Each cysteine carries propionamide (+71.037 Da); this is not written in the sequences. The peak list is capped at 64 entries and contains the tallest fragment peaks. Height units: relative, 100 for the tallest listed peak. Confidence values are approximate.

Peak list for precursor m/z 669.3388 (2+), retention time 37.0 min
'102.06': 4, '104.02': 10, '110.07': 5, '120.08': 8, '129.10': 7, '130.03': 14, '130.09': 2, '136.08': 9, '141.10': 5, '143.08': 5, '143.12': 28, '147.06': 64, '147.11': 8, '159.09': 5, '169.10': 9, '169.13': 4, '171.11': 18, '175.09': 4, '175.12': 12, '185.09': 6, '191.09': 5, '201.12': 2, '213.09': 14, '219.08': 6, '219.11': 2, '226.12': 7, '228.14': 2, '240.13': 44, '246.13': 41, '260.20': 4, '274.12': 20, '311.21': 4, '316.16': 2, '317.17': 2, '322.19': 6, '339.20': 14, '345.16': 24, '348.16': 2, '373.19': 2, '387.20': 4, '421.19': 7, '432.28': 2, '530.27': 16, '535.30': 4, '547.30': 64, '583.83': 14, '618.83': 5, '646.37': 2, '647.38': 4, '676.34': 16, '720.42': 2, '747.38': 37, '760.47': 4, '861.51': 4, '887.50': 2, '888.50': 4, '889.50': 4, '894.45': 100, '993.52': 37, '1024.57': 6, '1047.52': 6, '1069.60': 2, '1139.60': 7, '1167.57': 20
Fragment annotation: 175.12 is y1 +R, 322.19 is y2 +F, 547.30 is y4 +PQ, 676.34 is y5 +E, 747.38 is y6 +A, 894.45 is y7 +F, 993.52 is y8 +V, 1167.57 is y9 +C, 171.11 is b2 +AV, 345.16 is b3 +C, 530.27 is y4-NH3, 143.12 is a2, 317.17 is a3, 219.11 is internal FA, 226.12 is internal PQ, 246.13 is internal VC-CO, 274.12 is internal VC, 373.19 is internal VCV, 421.19 is internal CVF, 102.06 is Imm-E, 120.08 is Imm-F
Best hit: AVCVFAEPQFR
Est. probability: 99%
Modified residues: only the fixed ones
Calculated monoisotopic mass: 1336.6598 Da
Precursor error: +2.4 ppm
Intensity explained: 59%
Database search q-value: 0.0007
Neutral mass: 1336.663 Da
Order taken from the database: A1-V2, P8-Q9

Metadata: Digestion: trypsin. Mass spectrometer used: Q Exactive.